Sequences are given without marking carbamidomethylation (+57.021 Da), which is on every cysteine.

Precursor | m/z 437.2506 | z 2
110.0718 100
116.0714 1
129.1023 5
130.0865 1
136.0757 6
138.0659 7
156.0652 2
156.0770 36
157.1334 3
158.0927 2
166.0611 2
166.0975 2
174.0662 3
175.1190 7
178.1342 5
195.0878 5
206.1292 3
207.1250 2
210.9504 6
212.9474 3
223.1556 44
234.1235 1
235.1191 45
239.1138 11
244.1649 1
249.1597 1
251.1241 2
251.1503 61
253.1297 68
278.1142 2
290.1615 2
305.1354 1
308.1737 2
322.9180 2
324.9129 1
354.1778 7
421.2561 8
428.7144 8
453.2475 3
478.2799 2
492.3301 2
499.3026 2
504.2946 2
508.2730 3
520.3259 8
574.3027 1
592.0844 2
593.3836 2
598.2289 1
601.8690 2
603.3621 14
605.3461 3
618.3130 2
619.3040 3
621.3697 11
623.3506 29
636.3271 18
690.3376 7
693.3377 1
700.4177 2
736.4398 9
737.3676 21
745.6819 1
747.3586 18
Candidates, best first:
  HLGLVTPH (confidence 0.99)
Modified residues: none; Elemental formula: C40H64N12O10; Calculated monoisotopic mass: 872.4868 Da; Mass error: -0.2 ppm; Intensity explained: 72%; Cleavages seen: 7 of 7; Protein: CD83 antigen (CD83, Q01151); Taxon: Homo sapiens
Assigned peaks:
ion	m/z
H immonium	110.0718
y1-H2O	138.0659
y1	156.0770
a2	223.1556
y2-H2O	235.1191
b2	251.1503
y2	253.1297
b3-H2O	290.1615
b3	308.1737
y3	354.1778
b4	421.2561
y4	453.2475
a5	492.3301
b5	520.3259
b6-H2O	603.3621
y6-H2O	605.3461
b6	621.3697
y6	623.3506
b7-H2O	700.4177
y7	736.4398

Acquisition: Sample: Homo sapiens. Frag. method: HCD.